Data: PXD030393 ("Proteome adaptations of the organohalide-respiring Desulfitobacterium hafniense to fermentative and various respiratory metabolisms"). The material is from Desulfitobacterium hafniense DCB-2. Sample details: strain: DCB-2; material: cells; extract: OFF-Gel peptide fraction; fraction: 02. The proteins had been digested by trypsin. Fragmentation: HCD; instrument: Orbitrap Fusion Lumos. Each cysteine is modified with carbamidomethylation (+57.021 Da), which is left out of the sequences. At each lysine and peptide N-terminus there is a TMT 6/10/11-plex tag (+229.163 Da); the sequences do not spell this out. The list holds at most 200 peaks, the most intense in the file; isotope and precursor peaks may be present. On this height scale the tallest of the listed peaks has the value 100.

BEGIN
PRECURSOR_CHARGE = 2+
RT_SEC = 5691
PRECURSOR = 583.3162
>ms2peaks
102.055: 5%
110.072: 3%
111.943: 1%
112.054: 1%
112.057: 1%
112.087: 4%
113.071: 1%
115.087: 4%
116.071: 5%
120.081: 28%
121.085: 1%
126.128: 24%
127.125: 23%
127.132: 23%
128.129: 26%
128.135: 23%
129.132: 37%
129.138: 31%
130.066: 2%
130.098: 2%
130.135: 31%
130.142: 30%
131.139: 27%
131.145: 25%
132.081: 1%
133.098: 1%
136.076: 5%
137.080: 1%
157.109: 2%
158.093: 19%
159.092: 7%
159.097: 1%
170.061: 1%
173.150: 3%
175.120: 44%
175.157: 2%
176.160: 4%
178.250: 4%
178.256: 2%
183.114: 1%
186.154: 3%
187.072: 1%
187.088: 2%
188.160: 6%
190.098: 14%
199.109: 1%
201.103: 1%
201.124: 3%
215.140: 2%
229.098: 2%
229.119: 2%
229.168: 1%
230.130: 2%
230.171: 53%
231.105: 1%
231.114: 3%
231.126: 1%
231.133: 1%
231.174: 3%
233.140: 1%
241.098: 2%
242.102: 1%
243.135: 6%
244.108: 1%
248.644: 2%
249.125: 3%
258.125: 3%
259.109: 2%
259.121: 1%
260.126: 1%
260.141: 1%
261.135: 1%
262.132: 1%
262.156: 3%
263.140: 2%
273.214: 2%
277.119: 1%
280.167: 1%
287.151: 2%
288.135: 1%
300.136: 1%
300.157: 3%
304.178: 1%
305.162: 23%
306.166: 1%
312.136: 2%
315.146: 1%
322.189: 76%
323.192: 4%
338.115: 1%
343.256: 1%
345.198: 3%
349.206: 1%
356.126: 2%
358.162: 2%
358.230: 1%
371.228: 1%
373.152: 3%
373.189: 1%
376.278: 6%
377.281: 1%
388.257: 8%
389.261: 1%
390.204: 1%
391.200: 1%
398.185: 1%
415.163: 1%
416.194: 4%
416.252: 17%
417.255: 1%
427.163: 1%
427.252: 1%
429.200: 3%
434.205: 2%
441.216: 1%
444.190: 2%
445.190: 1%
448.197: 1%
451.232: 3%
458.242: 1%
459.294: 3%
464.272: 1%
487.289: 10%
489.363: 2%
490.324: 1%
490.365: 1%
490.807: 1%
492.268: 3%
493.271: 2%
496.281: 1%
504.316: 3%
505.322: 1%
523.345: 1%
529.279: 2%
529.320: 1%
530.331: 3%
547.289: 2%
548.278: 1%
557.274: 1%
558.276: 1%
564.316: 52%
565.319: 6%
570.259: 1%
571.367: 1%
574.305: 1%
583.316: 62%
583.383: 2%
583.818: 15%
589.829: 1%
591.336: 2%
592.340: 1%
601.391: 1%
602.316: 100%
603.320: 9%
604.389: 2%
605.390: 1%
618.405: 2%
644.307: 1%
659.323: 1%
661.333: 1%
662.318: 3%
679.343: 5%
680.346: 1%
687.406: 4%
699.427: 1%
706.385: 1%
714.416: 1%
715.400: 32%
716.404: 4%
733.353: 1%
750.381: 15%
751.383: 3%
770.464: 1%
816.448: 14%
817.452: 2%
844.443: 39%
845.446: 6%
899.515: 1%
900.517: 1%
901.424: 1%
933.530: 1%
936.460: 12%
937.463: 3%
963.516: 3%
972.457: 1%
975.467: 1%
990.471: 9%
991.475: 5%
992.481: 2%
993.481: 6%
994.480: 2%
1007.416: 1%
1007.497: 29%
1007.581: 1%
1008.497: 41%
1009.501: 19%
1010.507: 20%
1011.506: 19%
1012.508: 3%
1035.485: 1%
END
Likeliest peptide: WADLEFR (confidence 0.99)
Mods: only the fixed ones
Error: +4.1 ppm
Explained intensity: 73%
Backbone bonds with an ion: 6 of 6
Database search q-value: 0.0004
Species: Desulfitobacterium hafniense
Neutral mass: 1164.618 Da
Order taken from the database: none
Interpreted peaks: imm. E at 102.055 | imm. R-17 at 112.087 | imm. F at 120.081 | imm. F isotope at 121.085 | reporter at 126.128 | reporter at 127.125 | reporter at 127.132 | reporter at 128.129 | reporter at 128.135 | reporter at 129.132 | reporter at 129.138 | reporter at 130.135 | reporter at 130.142 | reporter at 131.139 | reporter at 131.145 | y1-18 at 157.109 | y1-17 at 158.093 | imm. W at 159.092 | y1-17 isotope at 159.097 | y1 at 175.120 | int. AD at 187.072 | int. DL-28 at 201.124 | int. LE-28 at 215.140 | int. DL at 229.119 | tag ion at 230.171 | int. LE at 243.135 | int. EF-28 at 249.125 | int. EF-18 at 259.109 | int. EF at 277.119 | int. ADL at 300.157 | y2-18 at 304.178 | y2-17 at 305.162 | y2-17 isotope at 306.166 | y2 at 322.189 | y2 isotope at 323.192 | int. DLE at 358.162 | a1 at 388.257 | a1 isotope at 389.261 | int. LEF at 390.204 | b1 at 416.252 | b1 isotope at 417.255 | int. ADLE at 429.200 | y3-17 at 434.205 | y3 at 451.232 | a2 at 459.294 | b2 at 487.289 | y4-17 at 547.289 | y4 at 564.316 | y4 isotope at 565.319 | precursor-18^2+ at 574.305 | precursor^2+ at 583.316 | precursor^2+ isotope at 583.818 | b3 at 602.316 | b3 isotope at 603.320 | y5-18 at 661.333 | y5-17 at 662.318 | y5 at 679.343 | y5 isotope at 680.346 | a4 at 687.406 | b4 at 715.400 | b4 isotope at 716.404 | y6-17 at 733.353 | y6 at 750.381 | y6 isotope at 751.383 | a5 at 816.448 | a5 isotope at 817.452 | b5 at 844.443 | b5 isotope at 845.446